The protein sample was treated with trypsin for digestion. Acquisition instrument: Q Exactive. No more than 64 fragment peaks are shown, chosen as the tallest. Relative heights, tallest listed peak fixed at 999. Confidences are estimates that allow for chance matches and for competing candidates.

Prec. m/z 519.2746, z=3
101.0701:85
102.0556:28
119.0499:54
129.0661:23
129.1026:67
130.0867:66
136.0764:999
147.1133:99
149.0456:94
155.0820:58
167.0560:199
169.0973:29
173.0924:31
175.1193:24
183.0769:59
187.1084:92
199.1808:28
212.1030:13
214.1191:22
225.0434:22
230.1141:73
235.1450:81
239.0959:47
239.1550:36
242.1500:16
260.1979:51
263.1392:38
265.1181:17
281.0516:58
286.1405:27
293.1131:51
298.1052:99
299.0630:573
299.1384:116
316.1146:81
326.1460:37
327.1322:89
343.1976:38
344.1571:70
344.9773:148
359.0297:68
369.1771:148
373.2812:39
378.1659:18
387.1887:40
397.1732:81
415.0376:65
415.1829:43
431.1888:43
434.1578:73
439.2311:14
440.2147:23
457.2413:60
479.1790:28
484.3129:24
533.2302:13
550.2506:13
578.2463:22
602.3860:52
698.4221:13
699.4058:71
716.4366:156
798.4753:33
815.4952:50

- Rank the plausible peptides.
  EADVYYVNTQLLK [0.99]

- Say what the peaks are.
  {"147.1133": "y1", "260.1979": "y2", "373.2812": "y3", "602.3860": "y5", "716.4366": "y6", "815.4952": "y7", "316.1146": "b3", "415.1829": "b4", "578.2463": "b5", "129.1026": "y1-H2O", "130.0867": "y1-NH3", "484.3129": "y4-NH3", "698.4221": "y6-H2O", "699.4058": "y6-NH3", "798.4753": "y7-NH3", "183.0769": "b2-H2O", "298.1052": "b3-H2O", "397.1732": "b4-H2O", "102.0556": "a1", "173.0924": "a2", "387.1887": "a4", "550.2506": "a5", "212.1030": "internal-TQ-H2O", "214.1191": "internal-VN", "230.1141": "internal-TQ", "235.1450": "internal-VY-CO", "242.1500": "internal-QL", "263.1392": "internal-VY", "286.1405": "internal-ADV", "299.1384": "internal-YY-CO", "326.1460": "internal-NTQ-H2O", "327.1322": "internal-YY", "343.1976": "internal-TQL", "344.1571": "internal-NTQ", "378.1659": "internal-DVY", "457.2413": "internal-NTQL", "101.0701": "imm Q", "136.0764": "imm Y"}